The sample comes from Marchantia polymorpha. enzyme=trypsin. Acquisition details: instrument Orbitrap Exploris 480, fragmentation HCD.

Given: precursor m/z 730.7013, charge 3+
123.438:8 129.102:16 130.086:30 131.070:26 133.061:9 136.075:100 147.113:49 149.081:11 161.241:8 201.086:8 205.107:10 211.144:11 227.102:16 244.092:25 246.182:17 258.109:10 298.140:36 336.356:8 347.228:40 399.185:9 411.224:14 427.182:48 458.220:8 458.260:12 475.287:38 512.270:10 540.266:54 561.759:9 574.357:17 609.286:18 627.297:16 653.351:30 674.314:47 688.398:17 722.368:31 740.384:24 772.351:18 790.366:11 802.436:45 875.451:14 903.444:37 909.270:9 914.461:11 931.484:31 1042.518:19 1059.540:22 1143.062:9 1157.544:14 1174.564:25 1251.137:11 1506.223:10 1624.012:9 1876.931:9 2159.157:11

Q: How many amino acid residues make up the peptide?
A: 19 residues long.

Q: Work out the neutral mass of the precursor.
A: By the relation M = (m/z − 1.00728) × 3, M is 2189.082 Da.

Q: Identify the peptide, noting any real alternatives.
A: LPEAELSYLDQENNVQTVK, near certain

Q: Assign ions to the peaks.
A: 129.10 = y1-H2O, 130.09 = y1-NH3, 136.08 = immonium Y, 147.11 = y1, 201.09 = internal EA, 211.14 = b2, 227.10 = internal PE, 244.09 = internal DQ, 246.18 = y2, 258.11 = internal QE, 298.14 = internal PEA, 347.23 = y3, 411.22 = b4, 427.18 = internal PEAE, 458.26 = y4-NH3, 475.29 = y4, 512.27 = a5, 540.27 = b5, 574.36 = y5, 627.30 = internal PEAELS, 653.35 = b6, 688.40 = y6, 722.37 = b7-H2O, 740.38 = b7, 802.44 = y7, 875.45 = a8, 903.44 = b8, 914.46 = y8-NH3, 931.48 = y8, 1042.52 = y9-NH3, 1059.54 = y9, 1157.54 = y10-NH3, 1174.56 = y10

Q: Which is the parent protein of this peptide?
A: peptidylprolyl isomerase (AXG93_1406s1220, A0A176W0D8), residues 157 to 175.

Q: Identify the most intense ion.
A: m/z 136.075 is immonium Y: the immonium ion of tyrosine.